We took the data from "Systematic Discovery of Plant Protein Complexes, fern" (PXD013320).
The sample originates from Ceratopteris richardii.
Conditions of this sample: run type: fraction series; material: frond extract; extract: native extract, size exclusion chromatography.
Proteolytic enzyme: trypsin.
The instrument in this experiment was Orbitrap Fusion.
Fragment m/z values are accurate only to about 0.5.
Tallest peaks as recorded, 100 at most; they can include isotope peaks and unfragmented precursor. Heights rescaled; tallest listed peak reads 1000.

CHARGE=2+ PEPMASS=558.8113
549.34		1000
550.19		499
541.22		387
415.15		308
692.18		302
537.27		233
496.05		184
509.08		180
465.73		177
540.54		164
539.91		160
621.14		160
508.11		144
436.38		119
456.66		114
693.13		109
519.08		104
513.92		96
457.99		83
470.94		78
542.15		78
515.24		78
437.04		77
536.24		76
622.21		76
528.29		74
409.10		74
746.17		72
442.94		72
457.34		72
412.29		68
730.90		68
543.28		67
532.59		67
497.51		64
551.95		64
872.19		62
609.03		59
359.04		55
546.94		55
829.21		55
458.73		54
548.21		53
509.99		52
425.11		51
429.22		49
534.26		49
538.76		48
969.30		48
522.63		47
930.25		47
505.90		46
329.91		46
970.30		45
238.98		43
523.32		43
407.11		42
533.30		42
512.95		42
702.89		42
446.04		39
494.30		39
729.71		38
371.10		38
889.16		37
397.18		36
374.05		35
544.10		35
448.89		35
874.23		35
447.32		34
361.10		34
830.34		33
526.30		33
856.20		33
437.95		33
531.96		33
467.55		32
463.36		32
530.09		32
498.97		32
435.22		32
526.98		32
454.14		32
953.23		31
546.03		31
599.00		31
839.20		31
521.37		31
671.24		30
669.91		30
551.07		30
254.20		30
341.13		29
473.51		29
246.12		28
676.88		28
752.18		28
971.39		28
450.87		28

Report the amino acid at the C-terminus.
R = arginine.

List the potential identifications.
1. VSTHAIVYAR, probability 99%

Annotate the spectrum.
precursor-H2O(2+) 549.34, y(7)(2+) 415.15, y(6) 692.18, b(5) 496.05, y(9)(2+) 509.08, y(8)(2+) 465.73, y(5) 621.14, y(4) 508.11, b(8)(2+) 436.38, y(8)-H2O(2+) 456.66, y(6) 13C 693.13, y(5) 13C 622.21, y(3) 409.10, y(7) 829.21, b(4) 425.11, y(8) 930.25, b(4)-H2O 407.11, y(7) 13C 830.34, y(2) 246.12